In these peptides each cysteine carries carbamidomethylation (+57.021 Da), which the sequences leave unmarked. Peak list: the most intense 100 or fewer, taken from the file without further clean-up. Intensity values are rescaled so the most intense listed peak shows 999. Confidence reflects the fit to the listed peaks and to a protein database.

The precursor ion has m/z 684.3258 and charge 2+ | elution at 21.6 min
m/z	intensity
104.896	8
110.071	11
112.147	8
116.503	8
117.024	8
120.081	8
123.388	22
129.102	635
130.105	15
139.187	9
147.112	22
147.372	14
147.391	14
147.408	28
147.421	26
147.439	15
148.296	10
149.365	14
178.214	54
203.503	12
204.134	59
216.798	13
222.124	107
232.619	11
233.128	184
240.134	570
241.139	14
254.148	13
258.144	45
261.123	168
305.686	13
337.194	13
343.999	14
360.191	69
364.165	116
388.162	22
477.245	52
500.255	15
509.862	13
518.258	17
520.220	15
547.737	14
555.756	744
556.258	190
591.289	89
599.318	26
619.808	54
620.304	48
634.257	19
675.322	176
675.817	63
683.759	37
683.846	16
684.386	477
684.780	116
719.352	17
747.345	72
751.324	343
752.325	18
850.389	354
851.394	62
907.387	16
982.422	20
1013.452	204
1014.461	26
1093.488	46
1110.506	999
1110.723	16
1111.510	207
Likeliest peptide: EKPYVCNLCGK
Confidence in the match: high
Could also be: EKPYVCNICGK [very low]
Chemical formula: C58H94N16O18S2; Mass error: -0.2 ppm; Intensity explained: 83%; Cleavages seen: 10 of 10; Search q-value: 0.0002
Assigned peaks, taking the likeliest candidate: 147.112 [y1] | 204.134 [y2] | 364.165 [y3] | 477.245 [y4] | 591.289 [y5] | 751.324 [y6] | 850.389 [y7] | 1013.452 [y8] | 1110.506 [y9] | 555.756 [y9++] | 619.808 [y10++] | 258.144 [b2] | 518.258 [b4] | 129.102 [y1-H2O] | 1093.488 [y9-NH3] | 240.134 [b2-H2O] | 599.318 [b5-H2O] | 675.322 [precursor-H2O++] | 233.128 [internal PY-CO] | 261.123 [internal PY] | 360.191 [internal PYV] | 388.162 [internal CNL] | 520.220 [internal PYVC] | 634.257 [internal PYVCN] | 747.345 [internal PYVCNL] | 130.105 [y1-H2O 13C] | 241.139 [b2-H2O 13C] | 556.258 [y9++ 13C] | 620.304 [y10++ 13C] | 675.817 [precursor-H2O++ 13C] | 752.325 [y6 13C] | 851.394 [y7 13C] | 1014.461 [y8 13C] | 1111.510 [y9 13C]

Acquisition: Conditions of this sample: run type: standard; material: synthetic tryptic peptide pool. MS instrument: Orbitrap Fusion ETD | fragmentation: HCD. No biological sample was used; the peptides were synthesised.